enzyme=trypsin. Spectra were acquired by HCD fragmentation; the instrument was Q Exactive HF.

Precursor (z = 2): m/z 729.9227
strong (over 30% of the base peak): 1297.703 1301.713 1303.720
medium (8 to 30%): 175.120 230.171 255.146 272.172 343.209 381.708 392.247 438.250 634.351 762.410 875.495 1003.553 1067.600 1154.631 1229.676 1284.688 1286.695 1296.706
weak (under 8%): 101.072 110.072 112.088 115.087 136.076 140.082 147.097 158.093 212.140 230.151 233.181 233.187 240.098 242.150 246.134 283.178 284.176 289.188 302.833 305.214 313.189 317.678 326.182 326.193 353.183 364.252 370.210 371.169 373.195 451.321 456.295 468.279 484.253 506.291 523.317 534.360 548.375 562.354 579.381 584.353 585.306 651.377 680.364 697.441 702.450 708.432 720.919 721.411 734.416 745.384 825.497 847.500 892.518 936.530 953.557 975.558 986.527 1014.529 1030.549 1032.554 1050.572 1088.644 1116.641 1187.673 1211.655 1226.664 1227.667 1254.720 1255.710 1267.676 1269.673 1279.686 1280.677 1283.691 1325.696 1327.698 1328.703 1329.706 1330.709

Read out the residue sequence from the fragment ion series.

Precursor m/z 729.9227, charge 2+, neutral mass 1457.831 Da.

Here is the y series, read from the C-terminus and starting from water plus a proton (19.018):
y1 175.120: +156.102 = R
y2 272.172: +97.052 = P
y3 343.209: +71.037 = A
y4 456.295: +113.086 = L/I
y5 584.353: +128.058 = Q
y6 697.441: +113.088 = L/I
y7 825.497: +128.056 = Q
y8 953.557: +128.060 = Q
y9 1067.600: +114.043 = N
Gap between the last y ion and the whole peptide (MH+): 391.24 = S with the terminal +304.21

b-ion series, N-terminus onward, starting at 1.007 (a proton):
b1 392.247: +391.240 = S with the terminal +304.21
b2 506.291: +114.044 = N
b3 634.351: +128.060 = Q
b4 762.410: +128.059 = Q
b5 875.495: +113.085 = L/I
b6 1003.553: +128.058 = Q
b7 1116.641: +113.088 = L/I
b8 1187.673: +71.032 = A
The whole peptide (MH+ - H2O) lies 253.15 above the last b ion, matching perhaps P + R (order unknown)

Match: (+304.21)-SNQQLQLAPR, calculated mass 1457.828 Da. Caveat: nothing in these steps tells L from I.

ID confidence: 0.99
Matched peaks: y1 (175.120), y2 (272.172), y3 (343.209), y4 (456.295), y5 (584.353), y6 (697.441), y7 (825.497), y8 (953.557), y9 (1067.600), b1 (392.247), b2 (506.291), b3 (634.351), b4 (762.410), b5 (875.495), b6 (1003.553), b7 (1116.641), b8 (1187.673), y1-NH3 (158.093), y2-NH3 (255.146), y3-NH3 (326.182), y8-NH3 (936.530), y9-NH3 (1050.572), b4-NH3 (745.384), b6-NH3 (986.527), a1 (364.252), a4 (734.416), a5 (847.500), a6 (975.558), a7 (1088.644), parent-H2O++ (720.919), parent-NH3++ (721.411), internal QLA (313.189), internal QQL (370.210), internal NQQ (371.169), internal NQQL (484.253), Q immonium (101.072), R-NH3 immonium (112.088), whole tag (305.214)